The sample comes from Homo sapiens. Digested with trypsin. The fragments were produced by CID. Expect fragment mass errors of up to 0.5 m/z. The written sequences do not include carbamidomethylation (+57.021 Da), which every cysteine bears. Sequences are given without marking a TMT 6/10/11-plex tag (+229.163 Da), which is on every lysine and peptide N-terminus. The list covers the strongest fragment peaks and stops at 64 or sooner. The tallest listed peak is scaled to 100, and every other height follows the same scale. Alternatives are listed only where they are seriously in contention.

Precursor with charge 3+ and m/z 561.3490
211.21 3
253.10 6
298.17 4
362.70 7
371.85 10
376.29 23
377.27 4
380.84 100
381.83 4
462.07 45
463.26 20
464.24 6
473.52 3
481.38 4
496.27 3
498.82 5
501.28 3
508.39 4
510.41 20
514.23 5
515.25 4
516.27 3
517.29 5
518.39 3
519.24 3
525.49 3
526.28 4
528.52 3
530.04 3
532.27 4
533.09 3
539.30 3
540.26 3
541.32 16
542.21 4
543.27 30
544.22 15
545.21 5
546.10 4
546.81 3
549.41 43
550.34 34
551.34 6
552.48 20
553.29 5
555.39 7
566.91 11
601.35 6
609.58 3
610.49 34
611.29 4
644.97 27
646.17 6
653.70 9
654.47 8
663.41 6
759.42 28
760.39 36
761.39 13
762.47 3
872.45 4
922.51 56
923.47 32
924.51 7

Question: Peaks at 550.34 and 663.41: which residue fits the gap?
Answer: The interval measures 113.07 and matches leucine or isoleucine (L/I), residue mass 113.08.

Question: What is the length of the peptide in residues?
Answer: 11 residues.

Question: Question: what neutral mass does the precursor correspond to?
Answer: M = (m/z − 1.00728) × 3 = 1681.025 Da.

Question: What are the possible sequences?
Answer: FLGVLYPLSSK, probability 99%

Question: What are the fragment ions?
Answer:
376.29	y(1)
463.26	y(2)
550.34	y(3)
663.41	y(4)
760.39	y(5)
380.84	y(5)²⁺
759.42	b(5)
922.51	b(6)
510.41	b(7)²⁺
566.91	b(8)²⁺
610.49	b(9)²⁺
532.27	y(3)-H2O
462.07	b(6)²⁺ or y(6)²⁺
644.97	b(10)-H2O²⁺ or y(10)-NH3²⁺
653.70	y(10)²⁺ or b(10)²⁺
464.24	y(2) isotope
551.34	y(3) isotope
761.39	y(5) isotope

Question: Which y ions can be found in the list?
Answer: y1, y2, y3, y4 and y5.